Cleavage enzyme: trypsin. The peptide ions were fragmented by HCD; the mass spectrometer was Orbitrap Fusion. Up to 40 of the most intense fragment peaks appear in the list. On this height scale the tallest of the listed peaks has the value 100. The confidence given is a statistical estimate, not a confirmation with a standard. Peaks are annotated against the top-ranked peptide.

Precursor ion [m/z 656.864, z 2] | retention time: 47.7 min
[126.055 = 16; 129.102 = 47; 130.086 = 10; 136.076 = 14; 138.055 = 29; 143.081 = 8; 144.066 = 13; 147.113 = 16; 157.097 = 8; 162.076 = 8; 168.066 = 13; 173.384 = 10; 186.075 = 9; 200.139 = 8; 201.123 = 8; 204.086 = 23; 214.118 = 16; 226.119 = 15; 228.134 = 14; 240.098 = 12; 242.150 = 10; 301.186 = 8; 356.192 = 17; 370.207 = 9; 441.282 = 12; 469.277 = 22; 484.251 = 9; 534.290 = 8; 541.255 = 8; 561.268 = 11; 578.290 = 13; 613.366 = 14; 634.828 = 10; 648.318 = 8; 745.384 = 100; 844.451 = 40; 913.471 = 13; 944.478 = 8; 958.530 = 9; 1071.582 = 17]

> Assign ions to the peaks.
y8 at 745.384; y1-H2O at 129.102; y9 at 844.451; b5 at 469.277; b4 at 356.192; y11 at 1071.582; y1 at 147.113; a5 at 441.282; b3 at 242.150; y1-NH3 at 130.086; y6 at 534.290; b2 at 143.081; y2-NH3 at 201.123; y2-H2O at 200.139

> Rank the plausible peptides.
AAVNIVPNSTGAAK 99%

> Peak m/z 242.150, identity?
m/z 242.150 is due to b3, that is, the first 3 residues (AAV), charge 1+.

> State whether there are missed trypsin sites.
The peptide contains none.

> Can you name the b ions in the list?
b2, b3, b4 and b5.

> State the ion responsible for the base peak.
That peak, m/z 745.384, is y8: the last 8 residues (PNSTGAAK), charge 1+.